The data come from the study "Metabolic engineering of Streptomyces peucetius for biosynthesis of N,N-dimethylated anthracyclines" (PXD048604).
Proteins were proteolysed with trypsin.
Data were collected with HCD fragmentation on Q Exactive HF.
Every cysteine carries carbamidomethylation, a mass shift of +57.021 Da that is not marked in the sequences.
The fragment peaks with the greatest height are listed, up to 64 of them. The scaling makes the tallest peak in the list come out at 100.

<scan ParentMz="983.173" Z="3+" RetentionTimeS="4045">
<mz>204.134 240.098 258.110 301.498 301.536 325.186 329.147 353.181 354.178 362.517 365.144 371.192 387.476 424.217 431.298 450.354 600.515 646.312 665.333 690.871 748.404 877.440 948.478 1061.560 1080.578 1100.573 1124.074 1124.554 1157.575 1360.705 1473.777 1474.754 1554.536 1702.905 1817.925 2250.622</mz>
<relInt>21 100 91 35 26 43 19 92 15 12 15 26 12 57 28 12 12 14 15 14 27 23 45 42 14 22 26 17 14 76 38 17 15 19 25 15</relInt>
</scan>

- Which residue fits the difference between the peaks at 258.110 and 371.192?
  The two peaks differ by 113.082; this matches leucine or isoleucine (L/I), residue mass 113.084.

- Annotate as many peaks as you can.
  - y2, 204.13
- y4, 431.30
- y7, 748.40
- y8, 877.44
- y9, 948.48
- y10, 1061.56
- y13, 1360.71
- y14, 1473.78
- y16, 1702.91
- y17, 1817.93
- y21²⁺, 1080.58
- y22²⁺, 1124.07
- b2, 258.11
- b3, 371.19
- b2-H2O, 240.10
- b3-H2O, 353.18
- b4-H2O, 424.22

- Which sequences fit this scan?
  EQIASTASISAADTQIGELIAEAMDKVGK
Assignment confidence: very high, 99%